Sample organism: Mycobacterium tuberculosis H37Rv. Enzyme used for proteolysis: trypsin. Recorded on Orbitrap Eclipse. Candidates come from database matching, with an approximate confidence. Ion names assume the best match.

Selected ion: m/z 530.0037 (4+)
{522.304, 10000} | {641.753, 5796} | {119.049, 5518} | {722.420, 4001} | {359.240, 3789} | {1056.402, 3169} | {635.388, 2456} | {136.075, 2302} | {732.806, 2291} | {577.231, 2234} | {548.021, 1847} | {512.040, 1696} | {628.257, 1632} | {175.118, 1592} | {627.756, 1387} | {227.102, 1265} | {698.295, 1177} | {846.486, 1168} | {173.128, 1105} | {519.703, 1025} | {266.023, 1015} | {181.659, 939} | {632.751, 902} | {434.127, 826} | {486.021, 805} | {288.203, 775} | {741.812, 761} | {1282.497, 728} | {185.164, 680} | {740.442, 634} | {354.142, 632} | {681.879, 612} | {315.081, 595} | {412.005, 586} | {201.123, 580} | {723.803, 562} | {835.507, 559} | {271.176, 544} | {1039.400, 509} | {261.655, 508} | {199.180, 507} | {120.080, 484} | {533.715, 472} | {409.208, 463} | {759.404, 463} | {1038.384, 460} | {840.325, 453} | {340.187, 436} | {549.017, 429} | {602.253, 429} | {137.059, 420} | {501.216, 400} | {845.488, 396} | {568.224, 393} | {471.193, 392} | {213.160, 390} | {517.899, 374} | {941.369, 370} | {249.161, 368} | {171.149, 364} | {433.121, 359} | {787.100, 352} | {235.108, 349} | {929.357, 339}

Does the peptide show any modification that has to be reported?
No, none to report.

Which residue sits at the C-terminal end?
The residue is arginine (R).

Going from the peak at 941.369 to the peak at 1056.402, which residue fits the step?
The gap equals 115.033 and corresponds to aspartate (D), which has a residue mass of 115.027.

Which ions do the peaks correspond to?
y1: 175.118
y2: 288.203
y3: 359.240
y4: 522.304
y4++: 261.655
y5: 635.388
y6: 722.420
y7: 835.507
b3: 354.142
b5: 602.253
b8: 941.369
b8++: 471.193
b9: 1056.402
b10++: 577.231
b11: 1282.497
b11++: 641.753
b12++: 698.295
b13++: 741.812
y2-NH3: 271.176
b9-H2O: 1038.384
b9-H2O++: 519.703
b10-H2O++: 568.224
b11-H2O++: 632.751
b13-H2O++: 732.806
internal LS-CO: 173.128
internal LS: 201.123
internal PE: 227.102
internal YA: 235.108
internal PEL: 340.187
Imm-F: 120.080
Imm-Y: 136.075

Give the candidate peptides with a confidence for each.
TDHFTHSDDPELSLYALR
Reliability: secure, 99%

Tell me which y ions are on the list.
y1, y2, y3, y4, y5, y6 and y7.

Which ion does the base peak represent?
m/z 522.304 is y4: the last 4 residues (YALR), charge 1+.

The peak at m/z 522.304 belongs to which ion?
m/z 522.304 is assigned as y4, that is, the last 4 residues (YALR), charge 1+.